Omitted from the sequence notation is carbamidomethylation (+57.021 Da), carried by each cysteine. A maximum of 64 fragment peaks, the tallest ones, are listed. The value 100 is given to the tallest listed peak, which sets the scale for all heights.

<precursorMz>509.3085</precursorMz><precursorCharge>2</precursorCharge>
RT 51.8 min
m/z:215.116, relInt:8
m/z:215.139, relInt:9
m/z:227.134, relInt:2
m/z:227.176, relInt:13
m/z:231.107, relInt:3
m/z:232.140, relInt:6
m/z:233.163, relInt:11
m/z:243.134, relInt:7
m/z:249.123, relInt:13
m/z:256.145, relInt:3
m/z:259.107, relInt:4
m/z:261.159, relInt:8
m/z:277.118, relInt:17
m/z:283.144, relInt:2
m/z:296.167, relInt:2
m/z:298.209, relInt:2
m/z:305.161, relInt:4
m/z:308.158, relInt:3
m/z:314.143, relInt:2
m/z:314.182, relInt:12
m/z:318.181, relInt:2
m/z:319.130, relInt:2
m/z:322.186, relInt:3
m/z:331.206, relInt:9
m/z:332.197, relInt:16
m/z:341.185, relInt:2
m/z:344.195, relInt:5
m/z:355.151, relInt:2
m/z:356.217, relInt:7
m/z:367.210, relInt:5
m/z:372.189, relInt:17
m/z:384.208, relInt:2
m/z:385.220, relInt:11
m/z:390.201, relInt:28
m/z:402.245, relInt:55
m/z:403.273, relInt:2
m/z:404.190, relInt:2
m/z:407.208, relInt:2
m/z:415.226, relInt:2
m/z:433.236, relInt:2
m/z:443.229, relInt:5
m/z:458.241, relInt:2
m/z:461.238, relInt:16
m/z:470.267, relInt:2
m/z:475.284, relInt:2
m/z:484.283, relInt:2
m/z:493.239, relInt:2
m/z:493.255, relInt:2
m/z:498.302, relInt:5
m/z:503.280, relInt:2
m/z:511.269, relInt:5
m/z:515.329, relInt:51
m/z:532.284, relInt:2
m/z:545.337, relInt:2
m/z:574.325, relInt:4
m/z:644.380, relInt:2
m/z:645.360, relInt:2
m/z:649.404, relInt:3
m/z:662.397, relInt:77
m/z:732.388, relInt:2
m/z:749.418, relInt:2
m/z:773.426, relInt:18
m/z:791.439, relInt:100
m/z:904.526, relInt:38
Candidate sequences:
1. ILEFIAVGR, 99%
Error: +0.6 ppm
Explained intensity: 86%
Cleavages seen: 7 of 8
Residues whose order the peaks leave open: G8-R9
Fragment matches: 232.140 y2; 331.206 y3; 402.245 y4; 515.329 y5; 662.397 y6; 791.439 y7; 904.526 y8; 227.176 b2; 356.217 b3; 503.280 b4; 215.116 y2-NH3; 314.182 y3-NH3; 385.220 y4-NH3; 498.302 y5-NH3; 773.426 y7-H2O; 215.139 int LE-CO; 233.163 int FI-CO; 243.134 int LE; 249.123 int EF-CO; 259.107 int EF-H2O; 261.159 int FI; 277.118 int EF; 332.197 int FIA; 372.189 int LEF-H2O; 390.201 int LEF; 461.238 int EFIA

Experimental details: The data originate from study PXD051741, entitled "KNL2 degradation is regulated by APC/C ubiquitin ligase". The sample was prepared from Arabidopsis thaliana. Recorded for this sample: extract: IgG bead affinity purification, in-gel tryptic digest. The sample was digested using trypsin. Source instrument: maXis.